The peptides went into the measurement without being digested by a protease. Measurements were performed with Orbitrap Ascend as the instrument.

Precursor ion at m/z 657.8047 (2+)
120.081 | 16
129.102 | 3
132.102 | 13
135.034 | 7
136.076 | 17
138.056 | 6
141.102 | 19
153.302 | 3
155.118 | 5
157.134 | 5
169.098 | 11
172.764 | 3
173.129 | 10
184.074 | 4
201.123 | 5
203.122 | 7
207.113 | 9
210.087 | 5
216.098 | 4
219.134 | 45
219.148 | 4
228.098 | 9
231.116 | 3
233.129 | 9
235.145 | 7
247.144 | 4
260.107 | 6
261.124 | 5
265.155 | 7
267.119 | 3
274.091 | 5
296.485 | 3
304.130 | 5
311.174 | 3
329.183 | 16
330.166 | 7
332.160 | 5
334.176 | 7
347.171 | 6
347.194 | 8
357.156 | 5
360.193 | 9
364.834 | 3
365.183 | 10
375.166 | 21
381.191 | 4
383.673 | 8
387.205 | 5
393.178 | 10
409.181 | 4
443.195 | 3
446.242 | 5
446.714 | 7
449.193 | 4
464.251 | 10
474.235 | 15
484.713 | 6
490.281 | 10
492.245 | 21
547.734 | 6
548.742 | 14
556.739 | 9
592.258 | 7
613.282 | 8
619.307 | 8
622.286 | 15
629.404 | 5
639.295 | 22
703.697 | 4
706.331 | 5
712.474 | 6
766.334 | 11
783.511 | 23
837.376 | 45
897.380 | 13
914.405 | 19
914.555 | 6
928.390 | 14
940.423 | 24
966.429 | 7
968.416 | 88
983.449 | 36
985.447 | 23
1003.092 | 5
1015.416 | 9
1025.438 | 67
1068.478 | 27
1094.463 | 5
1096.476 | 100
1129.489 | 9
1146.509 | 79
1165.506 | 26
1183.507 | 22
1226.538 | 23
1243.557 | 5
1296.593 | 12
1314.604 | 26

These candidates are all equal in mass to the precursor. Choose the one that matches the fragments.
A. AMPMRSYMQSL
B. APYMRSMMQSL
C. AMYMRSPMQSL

B; APYMRSMMQSL.

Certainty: firm
Fragment matches: 132.10 [y1]; 219.13 [y2]; 347.19 [y3]; 983.45 [y8]; 1146.51 [y9]; 1243.56 [y10]; 622.29 [y10^2+]; 169.10 [b2]; 332.16 [b3]; 619.31 [b5]; 706.33 [b6]; 837.38 [b7]; 968.42 [b8]; 484.71 [b8^2+]; 1096.48 [b9]; 548.74 [b9^2+]; 1183.51 [b10]; 592.26 [b10^2+]; 201.12 [y2-18]; 329.18 [y3-18]; 330.17 [y3-17]; 966.43 [y8-17]; 1129.49 [y9-17]; 1226.54 [y10-17]; 613.28 [y10-18^2+]; 1165.51 [b10-18]; 141.10 [a2]; 940.42 [a8]; 1068.48 [a9]; 1314.60 [prec]; 216.10 [internal QS]; 233.13 [internal PY-28]; 260.11 [internal MQ]; 261.12 [internal PY]; 766.33 [internal PYMRSM]; 136.08 [immonium Y]